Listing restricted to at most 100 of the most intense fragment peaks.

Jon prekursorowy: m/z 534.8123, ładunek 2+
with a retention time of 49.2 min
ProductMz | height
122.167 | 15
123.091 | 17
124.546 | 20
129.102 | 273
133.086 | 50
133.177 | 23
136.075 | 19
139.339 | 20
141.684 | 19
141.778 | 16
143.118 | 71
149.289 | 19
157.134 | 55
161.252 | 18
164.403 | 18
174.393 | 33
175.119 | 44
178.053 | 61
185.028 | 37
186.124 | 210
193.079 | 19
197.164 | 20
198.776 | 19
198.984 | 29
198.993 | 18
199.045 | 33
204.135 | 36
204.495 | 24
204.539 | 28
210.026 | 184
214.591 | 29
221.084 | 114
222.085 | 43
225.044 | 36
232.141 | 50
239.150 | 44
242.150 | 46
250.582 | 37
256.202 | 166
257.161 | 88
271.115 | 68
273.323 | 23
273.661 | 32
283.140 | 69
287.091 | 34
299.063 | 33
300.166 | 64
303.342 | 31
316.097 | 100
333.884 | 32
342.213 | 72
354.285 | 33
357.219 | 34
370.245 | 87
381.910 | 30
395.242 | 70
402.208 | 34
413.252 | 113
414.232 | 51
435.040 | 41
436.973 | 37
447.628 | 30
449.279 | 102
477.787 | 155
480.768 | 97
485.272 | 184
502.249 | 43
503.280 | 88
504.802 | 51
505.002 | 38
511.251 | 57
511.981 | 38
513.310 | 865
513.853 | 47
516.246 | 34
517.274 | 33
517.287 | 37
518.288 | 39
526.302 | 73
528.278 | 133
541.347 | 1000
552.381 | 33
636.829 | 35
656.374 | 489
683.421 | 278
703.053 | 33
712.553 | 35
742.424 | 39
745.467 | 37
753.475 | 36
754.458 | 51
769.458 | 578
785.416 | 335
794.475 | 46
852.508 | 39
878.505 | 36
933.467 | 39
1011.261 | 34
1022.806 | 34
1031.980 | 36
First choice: [Carbamyl]-AGKLDPVIGR
Confidence in the match: strong
Alternatives: -
Elemental formula: C46H81N15O14
Mass error: +1.2 ppm
Intensity explained: 36%
Bonds covered: 7 of 9
Protein match: ATP-dependent Clp protease, ATP-binding subunit (clpC, A0A916NU19)
Taxon: Dehalococcoides mccartyi
Precursor neutral mass: 1067.610 Da
Fragment matches:
| m/z | ion |
|---|---|
| 175.119 | y_1+ |
| 232.141 | y_2+ |
| 283.140 | b_3-NH3+ |
| 300.166 | b_3+ |
| 395.242 | b_4-H2O+ |
| 413.252 | b_4+ |
| 414.232 | internal-GKLD |
| 449.279 | y_8++ |
| 477.787 | y_9++ |
| 511.251 | b_5-NH3+ |
| 526.302 | precursor-NH3++ |
| 528.278 | b_5+ |
| 541.347 | y_5+ |
| 656.374 | y_6+ |
| 769.458 | y_7+ |

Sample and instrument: Derived from Dehalococcoides mccartyi CBDB1. Recorded for this sample: strain: CBDB1; material: cells; medium: carbonate-buffered synthetic medium with acetate, hydrogen and 1,2,3-trichlorobenzene. Digestion enzyme: trypsin.